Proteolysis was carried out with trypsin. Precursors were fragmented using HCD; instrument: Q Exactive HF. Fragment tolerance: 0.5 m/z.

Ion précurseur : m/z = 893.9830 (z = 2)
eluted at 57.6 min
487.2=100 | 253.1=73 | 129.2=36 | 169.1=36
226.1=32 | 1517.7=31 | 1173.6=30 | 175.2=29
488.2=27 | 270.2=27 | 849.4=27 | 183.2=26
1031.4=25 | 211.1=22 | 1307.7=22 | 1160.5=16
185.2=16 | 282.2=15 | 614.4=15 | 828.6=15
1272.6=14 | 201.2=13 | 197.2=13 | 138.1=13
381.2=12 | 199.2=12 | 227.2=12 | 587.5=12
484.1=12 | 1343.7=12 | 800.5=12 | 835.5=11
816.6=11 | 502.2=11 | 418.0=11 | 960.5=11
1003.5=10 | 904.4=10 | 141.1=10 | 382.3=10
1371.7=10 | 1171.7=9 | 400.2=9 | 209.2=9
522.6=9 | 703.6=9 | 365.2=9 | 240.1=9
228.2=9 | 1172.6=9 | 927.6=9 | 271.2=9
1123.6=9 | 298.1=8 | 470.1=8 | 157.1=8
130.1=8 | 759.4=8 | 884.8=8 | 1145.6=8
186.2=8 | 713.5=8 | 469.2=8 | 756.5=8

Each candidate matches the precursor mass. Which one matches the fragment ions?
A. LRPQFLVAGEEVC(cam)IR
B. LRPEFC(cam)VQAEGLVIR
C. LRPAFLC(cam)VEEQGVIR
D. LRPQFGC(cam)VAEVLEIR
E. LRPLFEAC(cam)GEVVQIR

Answer: E
Totals of matched b and y ions: 5 for A, 4 for B, 5 for C, 5 for D and 16 for E.

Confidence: 0.99
Fragment ions: 175.2 = y1; 614.4 = y5; 800.5 = y7; 960.5 = y8; 1031.4 = y9; 1160.5 = y10; 1307.7 = y11; 1517.7 = y13; 759.4 = y13^2; 270.2 = b2; 756.5 = b6; 1173.6 = b10; 587.5 = b10^2; 1272.6 = b11; 1371.7 = b12; 157.1 = y1-H2O; 828.6 = y14-H2O^2; 253.1 = b2-NH3; 1145.6 = a10; 1343.7 = a12